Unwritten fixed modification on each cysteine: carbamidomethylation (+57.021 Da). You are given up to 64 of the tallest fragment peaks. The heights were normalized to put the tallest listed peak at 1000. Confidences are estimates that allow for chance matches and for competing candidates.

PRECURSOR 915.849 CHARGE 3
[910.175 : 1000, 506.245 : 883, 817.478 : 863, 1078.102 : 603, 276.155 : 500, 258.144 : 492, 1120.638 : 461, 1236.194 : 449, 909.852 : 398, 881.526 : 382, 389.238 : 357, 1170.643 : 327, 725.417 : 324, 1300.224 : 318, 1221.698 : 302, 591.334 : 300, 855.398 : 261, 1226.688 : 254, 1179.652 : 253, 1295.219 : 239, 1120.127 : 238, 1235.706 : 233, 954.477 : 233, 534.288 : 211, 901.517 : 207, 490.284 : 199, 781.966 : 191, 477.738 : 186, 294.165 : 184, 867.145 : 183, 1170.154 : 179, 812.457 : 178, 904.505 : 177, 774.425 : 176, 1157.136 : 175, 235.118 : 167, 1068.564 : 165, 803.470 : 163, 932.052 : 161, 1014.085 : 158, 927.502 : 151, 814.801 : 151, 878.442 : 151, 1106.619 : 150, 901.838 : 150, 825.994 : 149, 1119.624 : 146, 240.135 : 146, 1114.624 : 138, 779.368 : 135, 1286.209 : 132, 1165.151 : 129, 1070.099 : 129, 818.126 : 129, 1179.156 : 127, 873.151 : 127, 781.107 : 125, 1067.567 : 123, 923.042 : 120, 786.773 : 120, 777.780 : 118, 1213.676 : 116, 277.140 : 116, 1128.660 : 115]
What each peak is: 910.175 -> prec-NH3 3+, 506.245 -> b4, 817.478 -> b14 2+, 1078.102 -> b18 2+, 276.155 -> y2, 258.144 -> y2-H2O, 1120.638 -> y19 2+, 909.852 -> prec-H2O 3+, 881.526 -> b15 2+, 389.238 -> y3, 1170.643 -> b20-NH3 2+, 725.417 -> b12 2+, 1300.224 -> b22 2+, 591.334 -> y5, 855.398 -> b7, 1226.688 -> y21 2+, 1179.652 -> b20 2+ isotope, 1295.219 -> y22 2+, 1120.127 -> b19-NH3 2+, 1235.706 -> b21 2+, 954.477 -> b8, 534.288 -> b9 2+, 490.284 -> y4, 781.966 -> b13 2+, 477.738 -> b8 2+, 294.165 -> b2, 1170.154 -> b20-H2O 2+, 235.118 -> int HP, 932.052 -> b16 2+, 1119.624 -> b19-H2O 2+, 1286.209 -> y22-H2O 2+, 818.126 -> y21 3+, 1179.156 -> b20 2+, 1067.567 -> b9, 923.042 -> b16-H2O 2+, 277.140 -> b2-NH3
Peptide candidates:
1. RHPDYSVVLLLRLAKTYETTLEK	very strong, 99%
Mods: none; Monoisotopic mass: 2744.5225 Da; Share of listed intensity explained: 71%; Protein match: Albumin (ALB, P02768); Species: Homo sapiens; Observed mass: 2744.525 Da; Residues whose order the peaks leave open: P3-D4, Y5-V7, L10-R12, Y17-E18

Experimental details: Material from Homo sapiens was analysed. Experimental condition: material: urine; method: MStern blot, Q Exactive, 75 min gradient, DDA. The protease used was trypsin. These are HCD spectra.